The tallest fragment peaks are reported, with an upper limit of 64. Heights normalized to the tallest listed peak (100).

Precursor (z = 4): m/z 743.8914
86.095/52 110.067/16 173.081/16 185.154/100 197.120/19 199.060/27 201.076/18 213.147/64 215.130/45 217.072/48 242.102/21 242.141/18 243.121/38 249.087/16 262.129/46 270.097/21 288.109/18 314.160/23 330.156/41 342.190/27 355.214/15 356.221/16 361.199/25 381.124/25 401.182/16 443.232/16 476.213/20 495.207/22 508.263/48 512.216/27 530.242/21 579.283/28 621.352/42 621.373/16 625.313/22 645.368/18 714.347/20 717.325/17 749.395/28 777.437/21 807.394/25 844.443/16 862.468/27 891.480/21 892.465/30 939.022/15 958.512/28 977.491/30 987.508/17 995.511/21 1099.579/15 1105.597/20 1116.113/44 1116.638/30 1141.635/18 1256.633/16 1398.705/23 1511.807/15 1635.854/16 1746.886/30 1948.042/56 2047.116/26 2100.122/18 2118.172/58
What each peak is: y3 +VDK (361.20) | y4 +F (508.26) | y5 +L (621.35) | y7 +GV (777.44) | y8 +N (891.48) | y10 +HL (1141.64) | y11 +D (1256.63) | y14 +HEI (1635.85) | b3 +ILE (356.22) | y15-NH3 (1746.89) | y17-H2O++ (958.51) | b6-H2O (625.31) | immonium L/I (86.10)
Best candidate: ILEASELLAVAVQHEIDHLNGVLFVDK
Assignment confidence: weak, 40%
Not ruled out: VLEASELLAVAIQHEIDHLNGVLFVDK (very weak, 20%)
Observed mass: 2971.536 Da

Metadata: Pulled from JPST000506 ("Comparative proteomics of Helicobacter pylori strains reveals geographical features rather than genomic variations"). Experimental condition: organism: Helicobacter pylori. Proteins were cut into peptides with trypsin.